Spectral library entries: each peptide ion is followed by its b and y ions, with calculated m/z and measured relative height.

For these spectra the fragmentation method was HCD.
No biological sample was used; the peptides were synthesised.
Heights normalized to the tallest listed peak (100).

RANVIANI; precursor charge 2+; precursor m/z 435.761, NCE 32
132.1019 21 y1
246.1448 12 y2
277.6741 5 b5(2+)
342.1884 13 b3
441.2568 100 b4
554.3409 47 b5
625.3780 40 b6
739.4210 44 b7

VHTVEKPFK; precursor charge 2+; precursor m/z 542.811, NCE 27
147.1128 7 y1
237.1346 80 b2
294.1812 1 y2
338.1823 10 b3
391.2340 11 y3
469.7584 7 b8(2+)
493.2769 56 y8(2+)
519.3289 8 y4
566.2933 6 b5
648.3715 6 y5
694.3882 2 b6
747.4399 14 y6
848.4876 100 y7
938.5094 3 b8

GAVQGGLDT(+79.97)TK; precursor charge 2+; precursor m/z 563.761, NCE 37
129.0659 18 b2
147.1128 42 y1
228.1343 100 b3
248.1605 31 y2
356.1928 8 b4
544.2014 16 y4
714.3069 10 y6
771.3284 88 y7

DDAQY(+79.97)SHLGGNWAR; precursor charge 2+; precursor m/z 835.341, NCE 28
175.1190 19 y1
231.0612 11 b2
246.1561 5 y2
302.0983 13 b3
430.1569 6 b4
432.2354 10 y3
455.7357 4 y8(2+)
546.2783 5 y4
603.2997 15 y5
620.7666 33 y10(2+)
660.3212 100 y6
673.1865 19 b5
684.7959 5 y11(2+)
720.3145 49 y12(2+)
773.4053 50 y7
777.8279 18 y13(2+)
897.2775 19 b7
910.4642 56 y8
997.4962 51 y9
1010.3615 20 b8
1240.5259 43 y10

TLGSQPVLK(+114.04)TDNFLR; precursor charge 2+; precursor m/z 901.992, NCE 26
175.1190 4 y1
215.1390 9 b2
272.1605 5 b3
288.2030 1 y2
359.1925 5 b4
435.2714 2 y3
487.2511 16 b5
549.3143 7 y4
560.8091 2 y8(2+)
584.3038 1 b6
658.8697 38 y10(2+)
664.3413 5 y5
683.3723 5 b7
722.8990 4 y11(2+)
765.3890 21 y6
766.4150 8 y12(2+)
794.9257 27 y13(2+)
796.4564 4 b8
851.4678 3 y14(2+)
1007.5269 23 y7
1038.5942 7 b9
1120.6110 23 y8
1139.6418 2 b10
1219.6793 5 y9
1254.6688 2 b11
1316.7321 100 y10
1444.7906 4 y11
1588.8442 4 y13